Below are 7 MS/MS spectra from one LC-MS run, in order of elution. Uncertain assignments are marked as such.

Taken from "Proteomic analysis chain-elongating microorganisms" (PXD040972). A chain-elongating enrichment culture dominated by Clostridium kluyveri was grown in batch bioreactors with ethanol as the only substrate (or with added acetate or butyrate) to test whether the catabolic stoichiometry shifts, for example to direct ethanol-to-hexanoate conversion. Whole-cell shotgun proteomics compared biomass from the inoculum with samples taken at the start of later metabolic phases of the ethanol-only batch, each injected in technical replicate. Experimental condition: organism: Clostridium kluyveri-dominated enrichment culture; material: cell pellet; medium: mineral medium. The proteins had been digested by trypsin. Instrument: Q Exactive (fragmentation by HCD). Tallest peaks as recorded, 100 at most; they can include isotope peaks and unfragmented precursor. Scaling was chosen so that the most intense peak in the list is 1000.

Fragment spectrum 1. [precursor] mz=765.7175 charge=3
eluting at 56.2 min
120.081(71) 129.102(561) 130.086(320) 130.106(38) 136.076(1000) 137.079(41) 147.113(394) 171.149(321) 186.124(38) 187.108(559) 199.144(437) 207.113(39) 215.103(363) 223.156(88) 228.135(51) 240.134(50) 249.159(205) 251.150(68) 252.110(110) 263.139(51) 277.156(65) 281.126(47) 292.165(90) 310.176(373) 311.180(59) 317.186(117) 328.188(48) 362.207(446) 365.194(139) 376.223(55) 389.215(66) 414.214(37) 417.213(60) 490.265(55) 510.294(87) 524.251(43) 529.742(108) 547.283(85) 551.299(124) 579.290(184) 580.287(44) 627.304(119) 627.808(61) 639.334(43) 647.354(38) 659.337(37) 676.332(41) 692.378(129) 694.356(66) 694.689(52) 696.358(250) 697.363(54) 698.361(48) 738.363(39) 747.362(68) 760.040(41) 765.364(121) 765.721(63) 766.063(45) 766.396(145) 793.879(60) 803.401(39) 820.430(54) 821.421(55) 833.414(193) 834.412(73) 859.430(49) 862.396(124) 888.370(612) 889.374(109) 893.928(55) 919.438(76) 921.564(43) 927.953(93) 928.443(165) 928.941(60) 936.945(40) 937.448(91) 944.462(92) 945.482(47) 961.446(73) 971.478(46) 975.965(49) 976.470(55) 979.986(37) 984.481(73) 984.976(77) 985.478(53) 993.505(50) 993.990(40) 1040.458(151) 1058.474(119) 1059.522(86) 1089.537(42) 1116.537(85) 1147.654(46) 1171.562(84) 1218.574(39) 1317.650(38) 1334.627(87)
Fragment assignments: 129.10 (y1-H2O) | 130.09 (y1-NH3) | 130.11 (y1-H2O 13C) | 136.08 (imm(Y)) | 137.08 (imm(Y) 13C) | 147.11 (y1) | 187.11 (a2) | 215.10 (b2) | 223.16 (HI-CO internal) | 228.14 (LN internal) | 249.16 (IY-CO internal) | 251.15 (HI internal) | 252.11 (NH internal) | 277.16 (IY internal) | 292.17 (y2-H2O) | 310.18 (y2) | 311.18 (y2 13C) | 328.19 (b3) | 365.19 (LNH internal) | 417.21 (y7 2+) | 510.29 (y4) | 551.30 (a5) | 579.29 (b5) | 639.33 (y5) | 659.34 (b11-NH3 2+) | 692.38 (b6) | 694.36 (y17 3+) | 694.69 (y17 3+ 13C) | 696.36 (y6) | 697.36 (y6 13C) | 698.36 (y6 13C2) | 738.36 (y12 2+) | 760.04 (precursor-NH3 3+) | 765.72 (precursor 3+) | 793.88 (y13-NH3 2+) | 803.40 (b7-NH3) | 820.43 (b7) | 833.41 (y7) | 834.41 (y7 13C) | 927.95 (b16-H2O 2+) | 928.44 (b16-NH3 2+) | 928.94 (b16-NH3 2+ 13C) | 936.95 (b16 2+) | 944.46 (y8-NH3) | 975.97 (y16-NH3 2+) | 976.47 (y16-NH3 2+ 13C) | 984.48 (y16 2+) | 984.98 (y16 2+ 13C) | 985.48 (y16 2+ 13C2) | 993.51 (b17 2+) | 1089.54 (y9) | 1218.57 (y10) | 1317.65 (b11-NH3)
First choice: N[+0.9840]VLNHIQKEEQQHGESIYK (confidence 98%)
Calculated monoisotopic mass: 2294.1291 Da | Error: +0.7 ppm

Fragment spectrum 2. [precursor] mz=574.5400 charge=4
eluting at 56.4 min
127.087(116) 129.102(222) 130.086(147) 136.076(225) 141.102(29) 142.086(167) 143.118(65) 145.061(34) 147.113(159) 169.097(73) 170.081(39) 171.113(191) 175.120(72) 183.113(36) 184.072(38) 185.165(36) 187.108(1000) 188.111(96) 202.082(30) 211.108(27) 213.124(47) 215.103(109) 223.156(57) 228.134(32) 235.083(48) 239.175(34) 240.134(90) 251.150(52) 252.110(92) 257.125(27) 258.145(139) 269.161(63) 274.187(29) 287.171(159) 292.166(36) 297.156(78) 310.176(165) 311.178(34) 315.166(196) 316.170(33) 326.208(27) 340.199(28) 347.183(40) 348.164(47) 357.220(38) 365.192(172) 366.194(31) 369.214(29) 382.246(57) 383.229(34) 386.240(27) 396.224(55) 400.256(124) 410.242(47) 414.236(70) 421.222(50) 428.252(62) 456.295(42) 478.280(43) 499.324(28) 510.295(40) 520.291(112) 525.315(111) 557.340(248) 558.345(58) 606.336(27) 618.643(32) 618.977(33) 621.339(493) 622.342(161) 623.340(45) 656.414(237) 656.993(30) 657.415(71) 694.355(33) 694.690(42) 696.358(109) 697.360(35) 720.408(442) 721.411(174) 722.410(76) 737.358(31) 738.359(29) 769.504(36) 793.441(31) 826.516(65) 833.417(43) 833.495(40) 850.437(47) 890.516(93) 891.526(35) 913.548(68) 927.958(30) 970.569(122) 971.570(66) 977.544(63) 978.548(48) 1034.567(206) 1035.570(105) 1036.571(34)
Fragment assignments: 129.10 (y1-H2O) | 130.09 (y1-NH3) | 136.08 (imm(Y)) | 147.11 (y1) | 187.11 (a2) | 188.11 (a2 13C) | 215.10 (b2) | 292.17 (y2-H2O) | 310.18 (y2) | 311.18 (y2 13C) | 365.19 (LNH internal) | 366.19 (LNH internal 13C) | 478.28 (LNHI internal) | 510.30 (y4) | 618.64 (y15 3+) | 618.98 (y15 3+ 13C) | 694.36 (y17 3+) | 694.69 (y17 3+ 13C) | 696.36 (y6) | 697.36 (y6 13C) | 833.42 (y7)
First choice: N[+0.9840]VLNHIQKEEQQHGESIYK (confidence 85%)
Calculated monoisotopic mass: 2294.1291 Da | Error: +0.8 ppm

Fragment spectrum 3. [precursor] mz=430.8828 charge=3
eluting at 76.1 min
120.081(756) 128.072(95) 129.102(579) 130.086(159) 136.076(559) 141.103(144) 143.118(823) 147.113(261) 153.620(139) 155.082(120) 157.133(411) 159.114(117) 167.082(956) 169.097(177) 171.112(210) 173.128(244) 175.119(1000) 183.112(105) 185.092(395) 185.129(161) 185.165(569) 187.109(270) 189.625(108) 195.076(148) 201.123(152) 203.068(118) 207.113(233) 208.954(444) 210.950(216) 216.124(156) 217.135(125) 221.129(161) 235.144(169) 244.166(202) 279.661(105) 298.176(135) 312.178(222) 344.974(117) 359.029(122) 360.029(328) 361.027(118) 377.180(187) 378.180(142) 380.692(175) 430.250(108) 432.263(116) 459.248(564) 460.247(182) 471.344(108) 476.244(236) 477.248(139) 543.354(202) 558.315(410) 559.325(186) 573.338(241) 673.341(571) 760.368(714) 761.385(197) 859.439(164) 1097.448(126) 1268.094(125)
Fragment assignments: 120.08 (imm(F)) | 175.12 (y1) | 279.66 (y4 2+) | 312.18 (y2) | 380.69 (y6 2+) | 459.25 (y3) | 460.25 (y3 13C) | 558.32 (y4) | 673.34 (y5) | 760.37 (y6) | 859.44 (y7)
First choice: EMGLVSDVFHR isolated at M+1 (confidence 99%)
Calculated monoisotopic mass: 1288.6234 Da

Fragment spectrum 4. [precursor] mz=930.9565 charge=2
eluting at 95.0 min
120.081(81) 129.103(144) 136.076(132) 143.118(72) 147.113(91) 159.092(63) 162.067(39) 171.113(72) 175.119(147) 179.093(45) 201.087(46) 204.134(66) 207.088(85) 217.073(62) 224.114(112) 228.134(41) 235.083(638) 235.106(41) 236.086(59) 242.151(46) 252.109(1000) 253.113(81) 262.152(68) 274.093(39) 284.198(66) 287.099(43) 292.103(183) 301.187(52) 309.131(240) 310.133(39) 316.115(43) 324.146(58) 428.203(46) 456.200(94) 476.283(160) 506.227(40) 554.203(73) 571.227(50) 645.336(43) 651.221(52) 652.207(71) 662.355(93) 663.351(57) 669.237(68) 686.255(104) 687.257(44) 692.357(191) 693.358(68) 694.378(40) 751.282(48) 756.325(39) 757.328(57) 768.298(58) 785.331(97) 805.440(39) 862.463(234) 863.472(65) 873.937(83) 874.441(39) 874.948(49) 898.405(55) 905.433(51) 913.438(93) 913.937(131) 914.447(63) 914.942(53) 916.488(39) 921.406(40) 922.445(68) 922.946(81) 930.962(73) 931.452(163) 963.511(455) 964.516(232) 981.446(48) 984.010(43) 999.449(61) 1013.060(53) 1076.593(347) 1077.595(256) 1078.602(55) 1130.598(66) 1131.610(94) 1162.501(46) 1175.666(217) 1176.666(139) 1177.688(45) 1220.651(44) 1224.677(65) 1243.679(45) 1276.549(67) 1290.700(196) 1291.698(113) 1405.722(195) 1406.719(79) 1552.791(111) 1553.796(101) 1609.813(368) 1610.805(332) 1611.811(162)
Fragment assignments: none
First choice: unassigned

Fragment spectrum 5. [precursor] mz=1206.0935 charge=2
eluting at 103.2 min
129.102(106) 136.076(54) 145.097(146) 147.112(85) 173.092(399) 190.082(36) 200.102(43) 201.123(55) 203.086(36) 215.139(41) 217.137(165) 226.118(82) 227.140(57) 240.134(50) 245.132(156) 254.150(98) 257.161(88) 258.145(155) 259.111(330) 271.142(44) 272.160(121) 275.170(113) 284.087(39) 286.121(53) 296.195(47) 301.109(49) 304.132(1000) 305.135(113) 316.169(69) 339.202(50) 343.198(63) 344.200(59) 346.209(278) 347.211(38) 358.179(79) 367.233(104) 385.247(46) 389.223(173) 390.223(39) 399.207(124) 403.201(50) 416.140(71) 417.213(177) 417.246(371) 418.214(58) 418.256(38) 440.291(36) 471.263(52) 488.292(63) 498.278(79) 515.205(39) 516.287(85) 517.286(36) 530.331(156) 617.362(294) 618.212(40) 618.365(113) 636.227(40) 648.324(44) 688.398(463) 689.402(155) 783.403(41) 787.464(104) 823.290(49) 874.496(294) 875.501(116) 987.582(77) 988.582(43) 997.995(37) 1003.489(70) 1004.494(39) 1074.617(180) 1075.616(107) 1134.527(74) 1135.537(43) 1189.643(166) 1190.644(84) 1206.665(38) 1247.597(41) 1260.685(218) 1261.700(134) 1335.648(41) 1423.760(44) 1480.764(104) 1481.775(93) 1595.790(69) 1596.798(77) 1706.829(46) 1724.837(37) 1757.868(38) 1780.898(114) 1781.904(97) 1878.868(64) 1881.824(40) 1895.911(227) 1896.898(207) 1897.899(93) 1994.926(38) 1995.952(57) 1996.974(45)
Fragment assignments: 129.10 (y1-H2O) | 136.08 (imm(Y)) | 145.10 (a2) | 147.11 (y1) | 173.09 (b2) | 200.10 (AQ internal) | 201.12 (SL internal) | 203.09 (AM internal) | 217.14 (ML-CO internal) | 245.13 (ML internal) | 254.15 (ASI-H2O internal) | 257.16 (y2-H2O) | 258.15 (y2-NH3) | 271.14 (AAQ internal) | 272.16 (ASI internal) | 275.17 (y2) | 286.12 (b3-H2O) | 304.13 (b3) | 305.14 (b3 13C) | 316.17 (AML internal) | 343.20 (ASIA internal) | 344.20 (MLV internal) | 346.21 (y3) | 347.21 (y3 13C) | 389.22 (a4) | 390.22 (a4 13C) | 399.21 (b4-H2O) | 416.14 (N[+0.9840]GQD internal) | 417.21 (b4) | 417.25 (y4) | 418.21 (b4 13C) | 488.29 (a5) | 498.28 (b5-H2O) | 516.29 (b5) | 517.29 (b5 13C) | 530.33 (y5) | 617.36 (y6) | 618.37 (y6 13C) | 688.40 (y7) | 689.40 (y7 13C) | 787.46 (y8) | 874.50 (y9) | 875.50 (y9 13C) | 987.58 (y10) | 988.58 (y10 13C) | 998.00 (y20 2+) | 1074.62 (y11) | 1075.62 (y11 13C) | 1189.64 (y12) | 1190.64 (y12 13C) | 1260.69 (y13) | 1423.76 (y14) | 1480.76 (y15) | 1481.78 (y15 13C) | 1595.79 (y16) | 1596.80 (y16 13C) | 1706.83 (y17-NH3) | 1780.90 (y18) | 1781.90 (y18 13C) | 1878.87 (y19-NH3) | 1881.82 (b19) | 1895.91 (y19) | 1896.90 (y19 13C) | 1897.90 (y19 13C2) | 1994.93 (b20)
First choice: TAMLVN[+0.9840]GQDGYADSLSVASIAAQK (confidence 85%) / TAMLVNGQ[+0.9840]DGYADSLSVASIAAQK (confidence 10%)
The site of the modification is ambiguous.
Calculated monoisotopic mass: 2410.1686 Da | Error: +1.6 ppm

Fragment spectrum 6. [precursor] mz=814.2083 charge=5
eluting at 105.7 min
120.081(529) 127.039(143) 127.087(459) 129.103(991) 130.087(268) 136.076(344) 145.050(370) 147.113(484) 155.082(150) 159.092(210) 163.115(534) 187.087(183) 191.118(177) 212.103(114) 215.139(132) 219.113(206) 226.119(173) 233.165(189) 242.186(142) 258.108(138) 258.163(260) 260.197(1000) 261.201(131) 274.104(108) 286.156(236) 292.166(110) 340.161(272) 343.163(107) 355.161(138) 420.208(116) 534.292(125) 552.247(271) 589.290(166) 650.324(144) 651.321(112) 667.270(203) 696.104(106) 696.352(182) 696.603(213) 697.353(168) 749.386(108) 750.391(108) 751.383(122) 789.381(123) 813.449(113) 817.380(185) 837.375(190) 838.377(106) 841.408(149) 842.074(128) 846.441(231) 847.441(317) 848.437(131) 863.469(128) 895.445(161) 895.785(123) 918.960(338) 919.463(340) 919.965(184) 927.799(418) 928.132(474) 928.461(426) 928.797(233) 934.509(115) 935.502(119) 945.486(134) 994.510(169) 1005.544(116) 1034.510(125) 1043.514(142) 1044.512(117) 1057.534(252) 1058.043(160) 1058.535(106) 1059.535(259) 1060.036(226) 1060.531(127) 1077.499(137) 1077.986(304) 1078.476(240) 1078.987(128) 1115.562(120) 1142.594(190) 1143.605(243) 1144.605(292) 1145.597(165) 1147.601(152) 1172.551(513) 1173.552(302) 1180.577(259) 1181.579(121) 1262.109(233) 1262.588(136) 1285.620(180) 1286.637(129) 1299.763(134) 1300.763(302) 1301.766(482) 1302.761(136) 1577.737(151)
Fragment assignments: 120.08 (imm(F)) | 129.10 (y1-H2O) | 130.09 (y1-NH3) | 136.08 (imm(Y)) | 147.11 (y1) | 212.10 (PGG internal) | 242.19 (y2-H2O) | 258.11 (b3-H2O) | 260.20 (y2) | 261.20 (y2 13C) | 340.16 (PGGQ internal) | 343.16 (GLGD internal) | 534.29 (EIYK internal) | 589.29 (b6) | 895.45 (y24 3+) | 895.79 (y24 3+ 13C) | 918.96 (y16 2+) | 919.46 (y16 2+ 13C) | 919.97 (y16 2+ 13C2) | 927.80 (y25 3+) | 928.13 (y25 3+ 13C) | 928.46 (y25 3+ 13C2) | 928.80 (y25 3+ 13C3) | 1043.51 (b9) | 1044.51 (b9 13C) | 1115.56 (b20 2+) | 1172.55 (b10) | 1173.55 (b10 13C) | 1285.62 (b11)
First choice: SSTAEIYKYEIPGGQYSNLKPQVESFGLGDRFEDIK isolated at M+1 (confidence 85%)
Calculated monoisotopic mass: 4065.0007 Da

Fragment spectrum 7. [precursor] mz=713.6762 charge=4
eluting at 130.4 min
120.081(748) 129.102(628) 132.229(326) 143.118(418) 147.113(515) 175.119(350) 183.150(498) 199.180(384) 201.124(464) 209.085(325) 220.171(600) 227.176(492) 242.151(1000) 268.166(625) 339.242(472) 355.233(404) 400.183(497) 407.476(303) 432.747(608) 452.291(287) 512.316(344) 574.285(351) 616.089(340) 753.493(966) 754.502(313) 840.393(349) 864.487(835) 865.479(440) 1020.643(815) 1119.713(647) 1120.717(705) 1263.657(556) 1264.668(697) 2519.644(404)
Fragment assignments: 120.08 (imm(F)) | 129.10 (y1-H2O) | 147.11 (y1) | 242.15 (IAG internal) | 268.17 (AVP internal) | 355.23 (IAGL internal) | 400.18 (PSTN internal) | 432.75 (y8 2+) | 452.29 (b4-H2O) | 753.49 (b7) | 754.50 (b7 13C) | 864.49 (y8) | 1020.64 (b10) | 1119.71 (b11) | 1120.72 (b11 13C) | 1263.66 (y12) | 1264.67 (y12 13C)
First choice: KLIDIAVPLGVIAGLIPSTNPTSTAIFK isolated at M+2 (confidence 60%)